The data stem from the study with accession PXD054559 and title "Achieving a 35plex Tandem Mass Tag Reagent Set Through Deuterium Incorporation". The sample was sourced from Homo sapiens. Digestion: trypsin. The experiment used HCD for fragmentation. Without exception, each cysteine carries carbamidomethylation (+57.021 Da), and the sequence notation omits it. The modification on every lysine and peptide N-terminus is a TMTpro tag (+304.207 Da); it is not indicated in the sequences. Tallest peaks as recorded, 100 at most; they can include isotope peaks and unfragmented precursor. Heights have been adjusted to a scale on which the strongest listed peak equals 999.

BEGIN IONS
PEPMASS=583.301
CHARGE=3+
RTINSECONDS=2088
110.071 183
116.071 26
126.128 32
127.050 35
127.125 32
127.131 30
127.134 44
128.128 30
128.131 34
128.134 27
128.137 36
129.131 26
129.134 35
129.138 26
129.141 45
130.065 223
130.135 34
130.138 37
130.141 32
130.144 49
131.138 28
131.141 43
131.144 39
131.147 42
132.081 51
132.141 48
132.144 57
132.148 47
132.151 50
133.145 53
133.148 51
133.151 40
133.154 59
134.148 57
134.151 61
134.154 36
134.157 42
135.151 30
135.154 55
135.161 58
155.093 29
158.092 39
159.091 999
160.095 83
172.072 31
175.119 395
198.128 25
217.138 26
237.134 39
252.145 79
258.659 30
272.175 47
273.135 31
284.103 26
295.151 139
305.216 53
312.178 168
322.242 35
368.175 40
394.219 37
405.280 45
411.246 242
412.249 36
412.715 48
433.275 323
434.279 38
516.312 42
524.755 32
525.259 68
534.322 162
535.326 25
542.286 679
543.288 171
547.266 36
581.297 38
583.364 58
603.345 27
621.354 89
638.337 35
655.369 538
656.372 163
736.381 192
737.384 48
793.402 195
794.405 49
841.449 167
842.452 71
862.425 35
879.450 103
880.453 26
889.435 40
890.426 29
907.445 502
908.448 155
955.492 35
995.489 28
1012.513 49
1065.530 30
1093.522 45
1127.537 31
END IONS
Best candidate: QTSDGNWLMVHR
Certainty: almost certain, 99%
Mods: only the fixed ones
Chemical formula: C69[13C]7H119N21[15N]2O22S
Theoretical neutral mass: 1746.8796 Da
Cleavages seen: 11 of 11
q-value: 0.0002
Protein match: Copine-3 (CPNE3, O75131)
Protein positions: 168-179
Species: Homo sapiens
Observed mass: 1746.881 Da
Order not fixed by the main ion series: none
Assigned peaks: 175.119 y1, 312.178 y2, 411.246 y3, 542.286 y4, 655.369 y5, 841.449 y6, 955.492 y7, 1012.513 y8, 1127.537 y9, 433.275 b1, 534.322 b2, 621.354 b3, 736.381 b4, 793.402 b5, 907.445 b6, 1093.522 b7, 158.092 y1-NH3, 295.151 y2-NH3, 394.219 y3-NH3, 525.259 y4-NH3, 412.715 y6-NH3++, 995.489 y8-NH3, 516.312 b2-H2O, 603.345 b3-H2O, 889.435 b6-H2O, 890.426 b6-NH3, 405.280 a1, 879.450 a6, 1065.530 a7, 172.072 int GN, 237.134 int VH, 368.175 int MVH, 110.071 immonium H, 159.091 immonium W, 305.216 cleaved tag, 126.128 reporter, 127.125 reporter, 127.131 reporter, 127.134 reporter, 128.128 reporter, 128.131 reporter, 128.134 reporter, 128.137 reporter, 129.131 reporter, 129.134 reporter, 129.138 reporter, 129.141 reporter, 130.135 reporter, 130.138 reporter, 130.141 reporter, 130.144 reporter, 131.138 reporter, 131.141 reporter, 131.144 reporter, 131.147 reporter, 132.141 reporter, 132.144 reporter, 132.148 reporter, 132.151 reporter, 133.145 reporter, 133.148 reporter, 133.151 reporter, 133.154 reporter, 134.148 reporter, 134.151 reporter, 134.154 reporter, 134.157 reporter, 135.151 reporter, 135.154 reporter, 135.161 reporter, 160.095 immonium W iso1, 412.249 y3 iso1, 434.279 b1 iso1, 535.326 b2 iso1, 543.288 y4 iso1, 656.372 y5 iso1, 737.384 b4 iso1, 794.405 b5 iso1, 842.452 y6 iso1, 880.453 a6 iso1, 908.448 b6 iso1